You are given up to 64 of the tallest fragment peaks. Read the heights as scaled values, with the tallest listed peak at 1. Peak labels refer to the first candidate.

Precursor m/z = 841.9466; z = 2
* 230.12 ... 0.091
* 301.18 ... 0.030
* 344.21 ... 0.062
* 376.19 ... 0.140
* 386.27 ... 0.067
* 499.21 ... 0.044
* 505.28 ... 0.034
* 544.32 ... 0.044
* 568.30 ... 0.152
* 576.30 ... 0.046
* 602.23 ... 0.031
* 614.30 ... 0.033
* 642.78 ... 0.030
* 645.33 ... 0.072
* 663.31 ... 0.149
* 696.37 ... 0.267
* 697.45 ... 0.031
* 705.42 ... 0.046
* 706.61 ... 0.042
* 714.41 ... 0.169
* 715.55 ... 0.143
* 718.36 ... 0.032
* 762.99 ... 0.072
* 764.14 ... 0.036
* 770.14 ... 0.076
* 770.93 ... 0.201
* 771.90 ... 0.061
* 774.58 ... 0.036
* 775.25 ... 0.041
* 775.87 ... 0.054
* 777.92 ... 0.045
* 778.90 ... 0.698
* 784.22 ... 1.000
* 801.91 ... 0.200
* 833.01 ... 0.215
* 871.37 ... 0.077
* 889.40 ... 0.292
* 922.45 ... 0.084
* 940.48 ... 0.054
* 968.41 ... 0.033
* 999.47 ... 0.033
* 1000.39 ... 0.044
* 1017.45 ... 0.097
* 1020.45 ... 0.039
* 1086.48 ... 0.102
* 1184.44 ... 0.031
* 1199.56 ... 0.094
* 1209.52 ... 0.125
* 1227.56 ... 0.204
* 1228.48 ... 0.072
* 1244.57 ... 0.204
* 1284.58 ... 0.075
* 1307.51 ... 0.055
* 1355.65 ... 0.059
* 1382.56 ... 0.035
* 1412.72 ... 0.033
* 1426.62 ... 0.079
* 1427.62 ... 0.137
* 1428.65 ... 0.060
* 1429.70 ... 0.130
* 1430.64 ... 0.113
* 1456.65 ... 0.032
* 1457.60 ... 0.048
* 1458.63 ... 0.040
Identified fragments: 376.19 y1+, 386.27 b1+, 499.21 b2+, 505.28 y2+, 568.30 b3-H3PO4+, 576.30 y3+, 645.33 y4-H2O+, 663.31 y4+, 696.37 b4-H3PO4+, 697.45 b4-H3PO4+ iso1, 775.25 y5-NH3+, 833.01 precursor-H2O++, 871.37 y6-H2O+, 889.40 y6+, 922.45 b6-H3PO4+, 999.47 y7-H2O+, 1000.39 y7-NH3+, 1017.45 y7+, 1020.45 b6+, 1086.48 y8-H3PO4+, 1184.44 y8+, 1199.56 y9-H3PO4+, 1209.52 b9-H3PO4+, 1307.51 b9+
Sequence: [TMT6plex]-RLS[Phospho]QPESAEK[TMT6plex]
Probability correct: 0.65
Could also be: [TMT6plex]-RLSQPES[Phospho]AEK[TMT6plex] [0.35]
The peaks do not settle the modification site.
Source protein: Apoptotic chromatin condensation inducer in the nucleus (ACIN1, Q9UKV3)
Protein positions: 708-717
Taxon: Homo sapiens

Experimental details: The analysed material came from Homo sapiens. The study asks how the liver proteome and phosphoproteome change when chronic hepatitis C is treated with direct-acting antivirals. Paired liver biopsies from 8 patients, taken before and immediately after treatment, were TMT-labelled and analysed for global proteins and phosphopeptides. Sample conditions: material: liver biopsy; clinical group: chronic hepatitis C virus infection; treatment: before and after direct-acting antiviral therapy mixed in TMT plex. The instrument used was Orbitrap Fusion. Fragment m/z values are accurate only to about 0.5.